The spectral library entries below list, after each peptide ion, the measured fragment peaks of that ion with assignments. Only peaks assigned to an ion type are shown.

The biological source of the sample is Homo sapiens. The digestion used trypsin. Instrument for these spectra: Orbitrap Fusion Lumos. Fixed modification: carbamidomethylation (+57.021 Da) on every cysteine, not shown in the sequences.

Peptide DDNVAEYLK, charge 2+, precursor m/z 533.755
[
(102.055,0.06) = immonium E
(129.102,0.35) = y1-18
(130.086,0.16) = y1-17
(136.075,0.29) = immonium Y
(147.112,0.35) = y1
(203.066,0.22) = a2
(231.061,0.33) = b2
(260.196,0.23) = y2
(327.090,0.06) = b3-18
(345.103,0.26) = b3
(364.150,0.27) = internal AEY
(423.260,0.26) = y3
(444.171,0.07) = b4
(524.746,0.08) = prec-18^2
(552.303,0.27) = y4
(623.339,1.00) = y5
(722.407,0.26) = y6
(819.421,0.10) = y7-17
(836.450,0.22) = y7
]
Match confidence: 0.99

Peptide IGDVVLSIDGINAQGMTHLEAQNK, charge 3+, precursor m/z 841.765
[
(171.112,0.08) = b2
(171.149,0.07) = internal VV-28
(173.128,0.14) = internal LS-28
(185.164,0.11) = internal VL-28
(199.144,0.08) = internal VV
(201.123,0.11) = internal LS
(213.159,0.09) = internal VL
(244.129,0.11) = y2-17
(261.155,0.20) = y2
(272.124,0.27) = internal GDV
(286.139,1.00) = b3
(357.213,0.47) = a4
(371.194,0.35) = internal GDVV
(372.191,0.11) = y3-17
(373.172,0.13) = internal SIDG
(385.208,0.45) = b4
(389.213,0.05) = y3
(400.182,0.06) = internal DGIN
(456.282,0.18) = a5
(460.252,0.21) = y4
(484.276,0.29) = b5
(589.294,0.18) = y5
(702.378,0.16) = y6
(721.346,0.12) = y13^2
(806.398,0.16) = y15^2
(839.438,0.19) = y7
(855.404,0.05) = y16-17^2
(863.912,0.13) = y16^2
(920.452,0.10) = y17^2
(940.486,0.20) = y8
(955.459,0.06) = y18-17^2
(963.968,0.21) = y18^2
(1020.513,0.19) = y19^2
(1070.040,0.06) = y20^2
(1071.517,0.08) = y9
(1111.527,0.08) = y10-17
(1128.546,0.47) = y10
(1239.582,0.17) = y11-17
(1256.604,0.17) = y11
(1327.645,0.21) = y12
(1424.663,0.10) = y13-17
(1441.687,0.39) = y13
(1611.791,0.07) = y15
(1726.812,0.10) = y16
]
Match confidence: 0.99

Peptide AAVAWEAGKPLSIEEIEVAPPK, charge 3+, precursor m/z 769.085
[
(159.091,0.10) = immonium W
(171.113,0.03) = y3^2
(186.123,0.15) = internal GK
(230.128,0.03) = internal AW-28
(242.149,0.38) = b3
(244.165,0.17) = y2
(257.160,0.10) = internal AGK
(258.123,0.12) = internal AW
(285.192,0.05) = a4
(313.187,0.18) = b4
(316.129,0.06) = internal WE
(323.207,0.04) = y3-18
(341.218,1.00) = y3
(387.166,0.11) = internal AWE
(412.255,0.17) = y4
(458.202,0.04) = internal AWEA
(471.270,0.06) = a5
(499.267,0.07) = b5
(511.322,0.05) = y5
(540.305,0.03) = internal PLSIE
(628.308,0.08) = b6
(640.365,0.12) = y6
(669.343,0.05) = internal PLSIEE
(699.350,0.04) = b7
(711.396,0.05) = y13^2
(753.448,0.09) = y7
(803.958,0.05) = y15^2
(839.470,0.09) = y16^2
(882.494,0.12) = y8
(894.986,0.05) = y17-18^2
(903.993,0.10) = y17^2
(997.034,0.15) = y18^2
(1011.535,0.22) = y9
(1032.550,0.11) = y19^2
(1124.622,0.05) = y10
(1181.622,0.04) = b12
(1182.620,0.04) = b12+i
(1211.649,0.12) = y11
(1421.785,0.40) = y13
]
Match confidence: 0.99